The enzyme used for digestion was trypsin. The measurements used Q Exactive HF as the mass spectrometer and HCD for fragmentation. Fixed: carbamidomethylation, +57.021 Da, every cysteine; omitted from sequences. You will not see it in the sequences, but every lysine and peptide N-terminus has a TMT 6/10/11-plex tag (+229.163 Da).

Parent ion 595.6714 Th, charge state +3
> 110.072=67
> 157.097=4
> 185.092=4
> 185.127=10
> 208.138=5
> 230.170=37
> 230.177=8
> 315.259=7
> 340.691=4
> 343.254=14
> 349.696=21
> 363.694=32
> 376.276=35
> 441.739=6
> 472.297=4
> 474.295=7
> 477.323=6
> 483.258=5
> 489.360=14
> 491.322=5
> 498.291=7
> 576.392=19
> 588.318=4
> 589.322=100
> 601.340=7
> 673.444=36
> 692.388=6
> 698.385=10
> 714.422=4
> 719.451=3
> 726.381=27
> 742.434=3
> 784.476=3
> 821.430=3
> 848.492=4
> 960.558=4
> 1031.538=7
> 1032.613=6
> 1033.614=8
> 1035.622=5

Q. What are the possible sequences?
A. LMDHVGTEPSIK, high

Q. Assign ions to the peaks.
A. 376.276 = y1+, 489.360 = y2+, 576.392 = y3+, 673.444 = y4+, 960.558 = y7+, 343.254 = b1+, 474.295 = b2+, 589.322 = b3+, 726.381 = b4+, 363.694 = b4++, 441.739 = b6++, 784.476 = y5-H2O+, 483.258 = b7-H2O++, 315.259 = a1+, 698.385 = a4+, 157.097 = int. VG, 185.092 = int. PS, 110.072 = imm(H), 230.170 = cleaved tag

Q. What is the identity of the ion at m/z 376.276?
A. Peak at m/z 376.276, assigned y1+: the last residue (K), charge 1+.

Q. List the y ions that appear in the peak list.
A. y1, y2, y3, y4 and y7.

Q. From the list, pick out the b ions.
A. b1, b2, b3, b4 and b6.

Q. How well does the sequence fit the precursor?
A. Computed m/z 595.6709, giving +0.9 ppm error.